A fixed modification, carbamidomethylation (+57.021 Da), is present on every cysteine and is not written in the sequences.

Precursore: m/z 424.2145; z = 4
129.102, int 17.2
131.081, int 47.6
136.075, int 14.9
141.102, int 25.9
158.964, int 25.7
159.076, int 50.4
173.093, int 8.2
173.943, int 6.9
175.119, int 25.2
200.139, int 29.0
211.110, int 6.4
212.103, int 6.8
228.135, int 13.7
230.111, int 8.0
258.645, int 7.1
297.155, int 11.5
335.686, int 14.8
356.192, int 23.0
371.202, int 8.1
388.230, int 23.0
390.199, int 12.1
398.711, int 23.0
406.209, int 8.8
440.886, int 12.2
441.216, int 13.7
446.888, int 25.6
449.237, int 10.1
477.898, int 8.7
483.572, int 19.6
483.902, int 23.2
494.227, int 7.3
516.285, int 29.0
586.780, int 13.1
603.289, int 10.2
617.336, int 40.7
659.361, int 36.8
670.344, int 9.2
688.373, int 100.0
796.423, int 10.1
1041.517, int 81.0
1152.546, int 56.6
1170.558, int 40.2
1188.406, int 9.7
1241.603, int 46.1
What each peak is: y1 (175.119); y5 (659.361); y6 (796.423); y6^2 (398.711); y7^2 (449.237); y9 (1041.517); y10 (1170.558); y11 (1241.603); y12^3 (446.888); b2 (228.135); b3 (356.192); y6-NH3^2 (390.199); y10-H2O (1152.546); b2-NH3 (211.110); a2 (200.139); int(QPA) (297.155); int(QNK) (371.202)
Top hit: NLQPAEGSTHNQNKR - very high
Chemical formula: C68H112N26O25 | Share of listed intensity explained: 45% | Bond coverage: 9 of 14 | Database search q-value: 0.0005 | Protein: Large ribosomal subunit protein uL15 (rplO, A5FN02) | Protein's organism: Flavobacterium johnsoniae | Order not fixed by the main ion series: N1-L2, G7-S8, N11-K14

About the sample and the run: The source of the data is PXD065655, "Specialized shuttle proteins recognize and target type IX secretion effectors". Derived from Flavobacterium johnsoniae. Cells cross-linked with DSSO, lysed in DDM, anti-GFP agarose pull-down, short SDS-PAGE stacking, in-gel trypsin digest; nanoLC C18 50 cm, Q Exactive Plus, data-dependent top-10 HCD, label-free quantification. The sample: strain: CJ1827 (streptomycin-resistant derivative of ATCC 17061); material: cell lysate; medium: Casitone Yeast Extract (CYE); extract: anti-GFP co-immunoprecipitation after DSSO cross-linking. Digested with trypsin. Data were collected on Q Exactive Plus. Fragment peaks have been charge-reduced to 1+ wherever their charge could be determined.